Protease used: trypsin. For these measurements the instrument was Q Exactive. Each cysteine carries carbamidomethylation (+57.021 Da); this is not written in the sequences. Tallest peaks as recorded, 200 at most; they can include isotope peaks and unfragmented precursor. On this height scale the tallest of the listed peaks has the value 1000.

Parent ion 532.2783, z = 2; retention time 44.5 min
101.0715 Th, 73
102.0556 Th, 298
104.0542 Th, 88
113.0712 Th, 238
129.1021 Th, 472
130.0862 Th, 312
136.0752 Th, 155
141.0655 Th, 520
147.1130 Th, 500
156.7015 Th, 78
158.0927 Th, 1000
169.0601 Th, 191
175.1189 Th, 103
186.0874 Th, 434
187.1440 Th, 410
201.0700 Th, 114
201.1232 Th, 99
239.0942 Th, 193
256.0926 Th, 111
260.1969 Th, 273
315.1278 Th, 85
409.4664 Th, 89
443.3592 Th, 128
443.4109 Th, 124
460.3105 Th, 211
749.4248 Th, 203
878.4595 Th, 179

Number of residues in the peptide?
10 amino acid residues.

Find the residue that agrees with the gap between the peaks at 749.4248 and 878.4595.
With a residue mass of 129.0426, glutamate (E) matches the gap of 129.0347.

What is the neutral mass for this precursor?
1062.542 Da, found by subtracting 1.00728 from the m/z and multiplying the difference by 2.

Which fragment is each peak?
147.1130: y1, 260.1969: y2, 460.3105: y4, 749.4248: y7, 878.4595: y8, 186.0874: b2, 315.1278: b3, 129.1021: y1-H2O, 130.0862: y1-NH3, 169.0601: b2-NH3, 158.0927: a2, 201.1232: int. SL, 102.0556: E immonium, 104.0542: M immonium

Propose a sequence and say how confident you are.
NAESAMSLLK [0.99]